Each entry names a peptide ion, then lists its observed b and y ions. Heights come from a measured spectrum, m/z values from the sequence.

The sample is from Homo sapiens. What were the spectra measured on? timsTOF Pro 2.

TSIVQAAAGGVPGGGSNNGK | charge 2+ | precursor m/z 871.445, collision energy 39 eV
m/z 401.24, Int. 0.302 [b4]
m/z 529.30, Int. 0.168 [b5]
m/z 576.27, Int. 0.389 [y6]
m/z 600.34, Int. 0.332 [b6]
m/z 633.30, Int. 0.245 [y7]
m/z 671.37, Int. 0.480 [b7]
m/z 690.32, Int. 0.208 [y8]
m/z 742.41, Int. 0.265 [b8]
m/z 787.37, Int. 1.000 [y9]
m/z 799.43, Int. 0.483 [b9]
m/z 856.45, Int. 0.285 [b10]
m/z 886.44, Int. 0.262 [y10]
m/z 943.46, Int. 0.574 [y11]
m/z 955.52, Int. 0.299 [b11]
m/z 1000.48, Int. 0.181 [y12]
m/z 1052.57, Int. 0.040 [b12]
m/z 1071.52, Int. 0.550 [y13]
m/z 1142.55, Int. 0.265 [y14]
m/z 1213.59, Int. 0.279 [y15]
m/z 1341.65, Int. 0.258 [y16]

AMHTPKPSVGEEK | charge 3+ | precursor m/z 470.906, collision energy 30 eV
m/z 340.14, Int. 0.738 [b3]
m/z 373.19, Int. 0.664 [y7²⁺]
m/z 405.20, Int. 0.615 [y3]
m/z 561.29, Int. 0.631 [y5]
m/z 648.32, Int. 1.000 [y6]
m/z 745.37, Int. 0.885 [y7]

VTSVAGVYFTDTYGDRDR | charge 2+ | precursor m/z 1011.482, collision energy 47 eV
m/z 290.15, Int. 0.817 [y2]
m/z 614.35, Int. 1.000 [b7]
m/z 882.41, Int. 0.460 [y7]
m/z 1098.48, Int. 0.861 [y9]
m/z 1140.56, Int. 0.307 [b11]

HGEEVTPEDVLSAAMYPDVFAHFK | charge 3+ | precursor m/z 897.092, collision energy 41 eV
m/z 431.24, Int. 0.332 [y3]
m/z 453.17, Int. 0.456 [b4]
m/z 480.75, Int. 0.184 [y8²⁺]
m/z 497.71, Int. 0.468 [b9²⁺]
m/z 502.28, Int. 0.452 [y4]
m/z 547.24, Int. 0.688 [b10²⁺]
m/z 552.24, Int. 0.352 [b5]
m/z 562.28, Int. 0.048 [y9²⁺]
m/z 603.79, Int. 0.788 [b11²⁺]
m/z 627.80, Int. 0.464 [y10²⁺]
m/z 647.30, Int. 0.664 [b12²⁺]
m/z 649.35, Int. 0.460 [y5]
m/z 653.29, Int. 0.592 [b6]
m/z 663.32, Int. 1.000 [y11²⁺]
m/z 682.82, Int. 0.400 [b13²⁺]
m/z 718.34, Int. 0.956 [b14²⁺]
m/z 742.36, Int. 0.400 [y13²⁺]
m/z 848.43, Int. 0.664 [y15²⁺]
m/z 863.44, Int. 0.268 [y7]
m/z 879.38, Int. 0.220 [b8]
m/z 960.49, Int. 0.604 [y8]
m/z 970.47, Int. 0.460 [y17²⁺]
m/z 994.41, Int. 0.792 [b9]
m/z 1018.99, Int. 0.272 [y18²⁺]
m/z 1093.48, Int. 0.448 [b10]
m/z 1094.50, Int. 0.192 [b20²⁺]
m/z 1123.56, Int. 0.676 [y9]
m/z 1254.60, Int. 0.148 [y10]
m/z 1276.60, Int. 0.428 [y23²⁺]
m/z 1325.63, Int. 0.360 [y11]
m/z 1396.67, Int. 0.268 [y12]
m/z 1483.70, Int. 0.312 [y13]
m/z 1566.71, Int. 0.344 [b15]
m/z 1596.79, Int. 0.396 [y14]
m/z 1695.86, Int. 0.568 [y15]

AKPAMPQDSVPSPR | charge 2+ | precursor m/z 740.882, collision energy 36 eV
m/z 499.27, Int. 0.808 [b5]
m/z 642.36, Int. 0.489 [y6]
m/z 757.38, Int. 0.837 [y7]
m/z 982.50, Int. 0.474 [y9]
m/z 1113.54, Int. 0.881 [y10]
m/z 1184.57, Int. 1.000 [y11]
m/z 1281.63, Int. 0.600 [y12]

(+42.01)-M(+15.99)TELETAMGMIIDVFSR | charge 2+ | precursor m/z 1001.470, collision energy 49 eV
m/z 533.23, Int. 0.628 [b4]
m/z 662.27, Int. 0.264 [b5]
m/z 736.40, Int. 0.984 [y6]
m/z 849.48, Int. 0.845 [y7]
m/z 980.52, Int. 1.000 [y8]
m/z 1037.54, Int. 0.775 [y9]
m/z 1168.59, Int. 0.876 [y10]
m/z 1239.62, Int. 0.264 [y11]
m/z 1340.67, Int. 0.674 [y12]

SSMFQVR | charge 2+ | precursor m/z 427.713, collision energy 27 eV
m/z 274.19, Int. 0.239 [y2]
m/z 402.25, Int. 0.395 [y3]
m/z 549.31, Int. 1.000 [y4]
m/z 680.35, Int. 0.875 [y5]
m/z 767.39, Int. 0.229 [y6]

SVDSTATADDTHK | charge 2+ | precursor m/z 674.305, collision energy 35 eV
m/z 284.17, Int. 0.763 [y2]
m/z 615.27, Int. 0.359 [y5]
m/z 686.31, Int. 0.588 [y6]
m/z 787.36, Int. 0.176 [y7]
m/z 858.40, Int. 0.534 [y8]
m/z 959.44, Int. 1.000 [y9]
m/z 1046.47, Int. 0.504 [y10]
m/z 1161.50, Int. 0.756 [y11]

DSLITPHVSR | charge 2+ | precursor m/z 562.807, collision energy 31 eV
m/z 316.15, Int. 0.420 [b3]
m/z 429.23, Int. 0.408 [b4]
m/z 498.28, Int. 0.412 [y4]
m/z 595.33, Int. 0.682 [y5]
m/z 696.38, Int. 0.486 [y6]
m/z 809.46, Int. 1.000 [y7]
m/z 922.55, Int. 0.416 [y8]

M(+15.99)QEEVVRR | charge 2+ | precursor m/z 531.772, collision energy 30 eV
m/z 529.36, Int. 1.000 [y4]
m/z 534.19, Int. 0.241 [b4]
m/z 658.40, Int. 0.404 [y5]
m/z 787.44, Int. 0.214 [y6]
m/z 888.42, Int. 0.283 [b7]